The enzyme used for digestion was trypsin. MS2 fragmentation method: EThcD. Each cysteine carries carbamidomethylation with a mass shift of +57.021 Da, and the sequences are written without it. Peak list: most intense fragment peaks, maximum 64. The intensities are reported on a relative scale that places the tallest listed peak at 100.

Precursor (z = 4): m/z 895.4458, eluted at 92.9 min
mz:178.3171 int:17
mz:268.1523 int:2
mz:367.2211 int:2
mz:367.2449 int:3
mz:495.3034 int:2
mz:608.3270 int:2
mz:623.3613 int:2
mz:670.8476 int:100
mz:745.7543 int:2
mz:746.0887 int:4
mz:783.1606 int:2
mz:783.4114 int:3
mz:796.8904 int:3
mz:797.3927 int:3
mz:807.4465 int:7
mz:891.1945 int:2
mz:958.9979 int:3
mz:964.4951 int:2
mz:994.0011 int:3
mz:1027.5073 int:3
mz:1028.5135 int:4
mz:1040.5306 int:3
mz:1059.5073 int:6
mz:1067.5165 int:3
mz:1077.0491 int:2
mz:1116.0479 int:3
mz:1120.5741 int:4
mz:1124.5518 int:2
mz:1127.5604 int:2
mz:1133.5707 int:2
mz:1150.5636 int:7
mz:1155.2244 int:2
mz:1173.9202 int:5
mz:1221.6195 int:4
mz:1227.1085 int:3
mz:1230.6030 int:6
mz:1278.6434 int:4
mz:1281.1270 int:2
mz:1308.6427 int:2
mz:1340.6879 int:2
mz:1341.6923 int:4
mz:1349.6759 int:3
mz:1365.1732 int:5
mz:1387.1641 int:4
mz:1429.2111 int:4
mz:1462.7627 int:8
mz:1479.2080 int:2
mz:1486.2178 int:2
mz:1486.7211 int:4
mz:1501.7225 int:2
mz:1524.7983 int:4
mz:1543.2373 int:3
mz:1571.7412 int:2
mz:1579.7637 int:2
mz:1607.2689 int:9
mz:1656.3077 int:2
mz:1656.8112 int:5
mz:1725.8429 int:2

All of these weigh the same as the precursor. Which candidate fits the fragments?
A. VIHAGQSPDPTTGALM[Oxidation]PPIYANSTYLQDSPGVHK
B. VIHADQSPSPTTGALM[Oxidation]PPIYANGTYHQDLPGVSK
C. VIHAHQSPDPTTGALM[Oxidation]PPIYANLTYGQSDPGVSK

A, VIHAGQSPDPTTGALM[Oxidation]PPIYANSTYLQDSPGVHK.

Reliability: near certain, 99%
Interpreted peaks:
c31++ 1607.2689
c15 1462.7627
c8 807.4465
c33+++ 1150.5636
z19++ 1059.5073
z23++ 1230.6030
c32++ 1656.8112
c26++ 1365.1732
c28++ 1486.7211
z26++ 1387.1641
c11 1120.5741
c12 1221.6195
c13 1278.6434
c27++ 1429.2111
c24++ 1227.1085
c20++ 1040.5306
b16++ isotope 797.3927
c14 1349.6759
b16++ 796.8904
z29++ 1543.2373
z20++ 1116.0479
y18++ 994.0011
c3 367.2449
c19++ 958.9979
precursor-NH3++++ 891.1945
z24++ 1281.1270
c25++ 1308.6427
c6 623.3613
z3 367.2211
z10 1127.5604
z28++ 1479.2080
y30++ 1579.7637
c5 495.3034
z9 964.4951
z33+++ 1155.2244
z6 608.3270
z30++ 1571.7412
b22++ 1124.5518
z14+H 1501.7225
z2 268.1523